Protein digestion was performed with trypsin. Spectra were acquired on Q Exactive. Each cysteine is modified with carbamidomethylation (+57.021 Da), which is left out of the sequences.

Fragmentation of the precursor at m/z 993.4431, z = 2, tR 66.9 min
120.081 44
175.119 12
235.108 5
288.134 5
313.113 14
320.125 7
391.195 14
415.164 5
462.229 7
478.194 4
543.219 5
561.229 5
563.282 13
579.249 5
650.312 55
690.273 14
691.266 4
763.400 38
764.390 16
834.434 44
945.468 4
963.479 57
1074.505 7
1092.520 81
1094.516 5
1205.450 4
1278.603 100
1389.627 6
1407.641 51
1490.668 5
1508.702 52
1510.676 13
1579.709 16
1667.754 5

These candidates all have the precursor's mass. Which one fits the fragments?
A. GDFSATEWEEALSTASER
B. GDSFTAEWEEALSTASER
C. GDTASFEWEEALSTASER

Answer: A
b and y ions with a match: 15 for A, 13 for B and 12 for C.

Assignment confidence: secure, 99%
Ion assignments:
120.081  F immonium
175.119  y1
235.108  internal-FS
320.125  b3
391.195  y3
462.229  y4
478.194  b5
561.229  b6-18
563.282  y5
579.249  b6
650.312  y6
690.273  b7-18
763.400  y7
834.434  y8
945.468  y9-18
963.479  y9
1074.505  y10-18
1092.520  y10
1278.603  y11
1389.627  y12-18
1407.641  y12
1490.668  y13-18
1508.702  y13